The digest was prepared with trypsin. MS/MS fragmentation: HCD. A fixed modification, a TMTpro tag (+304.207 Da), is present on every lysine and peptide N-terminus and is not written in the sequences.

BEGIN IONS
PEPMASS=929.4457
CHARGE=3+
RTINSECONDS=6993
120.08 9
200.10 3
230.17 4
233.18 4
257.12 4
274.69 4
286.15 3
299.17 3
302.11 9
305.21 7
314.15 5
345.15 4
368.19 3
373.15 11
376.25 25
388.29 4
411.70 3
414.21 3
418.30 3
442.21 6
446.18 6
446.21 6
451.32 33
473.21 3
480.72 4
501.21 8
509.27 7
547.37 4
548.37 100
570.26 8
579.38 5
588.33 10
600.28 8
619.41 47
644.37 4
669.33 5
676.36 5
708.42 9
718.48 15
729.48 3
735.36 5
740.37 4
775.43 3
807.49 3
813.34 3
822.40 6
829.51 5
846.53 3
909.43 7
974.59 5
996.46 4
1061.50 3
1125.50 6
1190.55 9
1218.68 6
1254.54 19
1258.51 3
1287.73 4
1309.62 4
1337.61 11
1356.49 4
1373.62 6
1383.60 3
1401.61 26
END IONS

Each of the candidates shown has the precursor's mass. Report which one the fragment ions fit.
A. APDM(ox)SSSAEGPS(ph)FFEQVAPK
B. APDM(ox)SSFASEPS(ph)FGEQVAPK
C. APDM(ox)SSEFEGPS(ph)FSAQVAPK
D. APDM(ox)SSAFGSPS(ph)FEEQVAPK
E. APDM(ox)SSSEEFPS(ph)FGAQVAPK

APDM(ox)SSSEEFPS(ph)FGAQVAPK (E). b and y ions that find a matching peak: 12 for A, 11 for B, 11 for C, 11 for D and 16 for E.

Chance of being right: 0.99
Peaks accounted for: 120.08: imm F, 200.10: AQ internal, 257.12: GAQ internal, 274.69: y2 2+, 299.17: AQV internal, 305.21: tag ion, 376.25: b1, 451.32: y1, 548.37: y2, 588.33: b3, 619.41: y3, 644.37: y10-H3PO4 2+, 718.48: y4, 735.36: b4, 822.40: b5, 829.51: y5-NH3, 846.53: y5, 909.43: b6, 974.59: y7, 996.46: b7, 1061.50: b8-CH4SO, 1125.50: b8, 1190.55: b9-CH4SO, 1254.54: b9, 1287.73: y10-H3PO4, 1337.61: b10-CH4SO, 1373.62: a10, 1383.60: b10-H2O, 1401.61: b10